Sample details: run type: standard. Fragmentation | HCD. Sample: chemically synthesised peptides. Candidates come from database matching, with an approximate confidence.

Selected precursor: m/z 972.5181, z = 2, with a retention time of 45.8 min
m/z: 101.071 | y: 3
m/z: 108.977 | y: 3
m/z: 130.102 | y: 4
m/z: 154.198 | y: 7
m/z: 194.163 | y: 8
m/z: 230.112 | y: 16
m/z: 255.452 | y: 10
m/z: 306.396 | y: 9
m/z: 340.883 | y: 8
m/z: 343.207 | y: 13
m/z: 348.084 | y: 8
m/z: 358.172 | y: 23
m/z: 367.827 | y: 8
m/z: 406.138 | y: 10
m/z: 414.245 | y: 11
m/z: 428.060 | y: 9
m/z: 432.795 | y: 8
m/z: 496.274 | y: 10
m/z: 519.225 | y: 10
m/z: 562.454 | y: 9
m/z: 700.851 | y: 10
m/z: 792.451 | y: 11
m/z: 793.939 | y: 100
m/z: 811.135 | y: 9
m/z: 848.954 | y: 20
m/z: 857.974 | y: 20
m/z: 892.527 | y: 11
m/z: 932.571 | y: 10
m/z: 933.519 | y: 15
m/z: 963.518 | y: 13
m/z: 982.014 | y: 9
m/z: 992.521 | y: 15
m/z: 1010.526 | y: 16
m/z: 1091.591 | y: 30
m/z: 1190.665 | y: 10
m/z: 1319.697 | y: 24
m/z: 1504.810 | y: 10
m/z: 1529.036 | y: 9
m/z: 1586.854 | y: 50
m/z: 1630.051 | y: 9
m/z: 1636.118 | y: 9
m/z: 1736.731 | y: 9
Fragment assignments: {"101.071": "imm Q", "230.112": "b2", "343.207": "y3", "358.172": "b3", "414.245": "y4", "496.274": "internal-PGLEV", "792.451": "y8", "793.939": "y16^2", "848.954": "y17-H2O^2", "857.974": "y17^2", "963.518": "precursor-H2O^2", "992.521": "y10", "1091.591": "y11", "1190.665": "y12", "1319.697": "y13", "1586.854": "y16"}
Interpretation: TQQPGLEVVAEIAGHAPAR
Reliability: 0.99
Modified residues: none | Elemental formula: C84H138N26O27 | Theoretical neutral mass: 1943.0225 Da | Precursor mass error: -0.4 ppm | Explained intensity: 61% | Bonds covered: 9 of 18